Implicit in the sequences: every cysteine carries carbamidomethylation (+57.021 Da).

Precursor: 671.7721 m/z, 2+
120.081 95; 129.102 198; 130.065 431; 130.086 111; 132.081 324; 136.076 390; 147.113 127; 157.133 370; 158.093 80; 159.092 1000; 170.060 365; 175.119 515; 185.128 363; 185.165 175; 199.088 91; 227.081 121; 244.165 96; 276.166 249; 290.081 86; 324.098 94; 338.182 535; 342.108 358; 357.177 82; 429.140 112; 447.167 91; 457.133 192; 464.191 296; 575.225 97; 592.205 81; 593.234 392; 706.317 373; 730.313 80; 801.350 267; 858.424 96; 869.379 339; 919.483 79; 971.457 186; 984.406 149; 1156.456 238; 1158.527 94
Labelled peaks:
Imm-W 159.092
y(1) 175.119
y(4) 593.234
Imm-Y 136.076
y(5) 706.317
y(6) 869.379
y(3) 464.191
y(9) 1156.456
y(7) 984.406
y(4)-H2O 575.225
y(3)-NH3 447.167
int. EC 290.081
y(1)-NH3 158.093
Interpretation: WGDDYIECER (confidence 99%)
Mods: only the fixed ones; Share of listed intensity explained: 43%; Backbone bonds with an ion: 7 of 9; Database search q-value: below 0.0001; Protein match: 3-phosphoshikimate 1-carboxyvinyltransferase (aroA, B4ET25); Location: 289-298; Species: Proteus mirabilis; Order not fixed by the main ion series: G2-D3, C8-E9

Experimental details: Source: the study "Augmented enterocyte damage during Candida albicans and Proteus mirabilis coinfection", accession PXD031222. The study covers Candida albicans and Proteus mirabilis HI4320. The sample: strain: HI4320; medium: KBM cell culture medium; treatment: none (unconditioned medium); time: 5 h. Digestion enzyme: trypsin. Instrument: Q Exactive HF.